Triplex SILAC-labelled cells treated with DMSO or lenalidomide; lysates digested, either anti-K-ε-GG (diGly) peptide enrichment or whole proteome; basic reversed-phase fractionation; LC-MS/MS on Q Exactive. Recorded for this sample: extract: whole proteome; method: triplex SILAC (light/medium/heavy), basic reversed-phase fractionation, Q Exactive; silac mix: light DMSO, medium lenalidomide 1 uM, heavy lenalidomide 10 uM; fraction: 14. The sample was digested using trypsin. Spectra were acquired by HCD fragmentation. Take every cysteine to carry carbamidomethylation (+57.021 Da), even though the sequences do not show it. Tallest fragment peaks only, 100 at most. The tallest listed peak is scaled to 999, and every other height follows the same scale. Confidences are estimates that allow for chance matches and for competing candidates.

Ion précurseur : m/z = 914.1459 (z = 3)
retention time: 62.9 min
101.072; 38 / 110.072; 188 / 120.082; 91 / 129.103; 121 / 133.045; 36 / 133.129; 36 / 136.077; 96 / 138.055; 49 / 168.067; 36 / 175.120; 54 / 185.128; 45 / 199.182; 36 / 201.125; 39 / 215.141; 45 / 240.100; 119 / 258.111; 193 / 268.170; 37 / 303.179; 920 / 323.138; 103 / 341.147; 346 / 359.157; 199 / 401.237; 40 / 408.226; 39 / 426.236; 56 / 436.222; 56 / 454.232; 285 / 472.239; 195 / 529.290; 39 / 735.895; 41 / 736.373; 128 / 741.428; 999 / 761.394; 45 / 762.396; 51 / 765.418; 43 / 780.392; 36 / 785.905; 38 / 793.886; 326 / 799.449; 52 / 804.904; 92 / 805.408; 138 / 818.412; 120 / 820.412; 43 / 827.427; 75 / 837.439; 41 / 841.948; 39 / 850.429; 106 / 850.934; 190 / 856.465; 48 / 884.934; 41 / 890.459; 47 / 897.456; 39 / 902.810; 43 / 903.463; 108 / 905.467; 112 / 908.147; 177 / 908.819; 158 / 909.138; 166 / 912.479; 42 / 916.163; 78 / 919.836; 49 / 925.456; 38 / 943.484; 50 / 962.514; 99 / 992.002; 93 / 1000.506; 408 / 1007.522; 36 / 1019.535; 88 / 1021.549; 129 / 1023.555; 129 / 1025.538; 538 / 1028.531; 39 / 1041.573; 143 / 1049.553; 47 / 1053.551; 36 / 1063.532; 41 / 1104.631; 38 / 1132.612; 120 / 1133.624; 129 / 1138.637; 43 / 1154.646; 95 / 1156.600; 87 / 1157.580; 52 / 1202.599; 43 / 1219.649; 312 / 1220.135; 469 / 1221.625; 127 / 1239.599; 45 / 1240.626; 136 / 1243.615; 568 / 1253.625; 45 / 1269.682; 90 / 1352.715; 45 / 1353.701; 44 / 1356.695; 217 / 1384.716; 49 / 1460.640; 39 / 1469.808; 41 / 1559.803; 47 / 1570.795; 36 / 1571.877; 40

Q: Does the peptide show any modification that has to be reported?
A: The answer is no.

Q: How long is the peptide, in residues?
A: The peptide is 24 residues long.

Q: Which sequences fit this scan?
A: MLRSPTLYGISHDDLKGDPLLDQR, probability 0.99

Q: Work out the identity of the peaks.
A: 741.428 [y6], 303.179 [y2], 1000.506 [b18²⁺], 793.886 [b14²⁺], 1219.649 [b11], 1356.695 [b12], 472.239 [int DDLK], 850.934 [b15²⁺ 13C], 110.072 [imm H], 908.147 [prec-H2O³⁺], 1041.573 [y9], 805.408 [y14²⁺ 13C], 1023.555 [y9-H2O], 1133.624 [b10 13C], 736.373 [b13²⁺], 1132.612 [b10], 905.467 [b16-H2O²⁺], 850.429 [b15²⁺], 962.514 [b8], 136.077 [imm Y], 1154.646 [y10], 992.002 [b18-NH3²⁺], 804.904 [y14²⁺], 1269.682 [y11], 1019.535 [b9], 175.120 [y1], 799.449 [b7], 1384.716 [y12], 856.465 [y7], 761.394 [y13²⁺], 215.141 [int TL], 401.237 [b3], 201.125 [int IS], 1104.631 [a10], 101.072 [imm Q]

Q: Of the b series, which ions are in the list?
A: b3, b7, b8, b9, b10, b11, b12, b13, b14, b15 and b18.

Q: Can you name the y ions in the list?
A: y1, y2, y6, y7, y9, y10, y11, y12, y13 and y14.

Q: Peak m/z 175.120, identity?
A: That peak, m/z 175.120, is y1: the last residue (R), charge 1+.

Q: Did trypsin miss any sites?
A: Uncut after R3 and K16; total 2.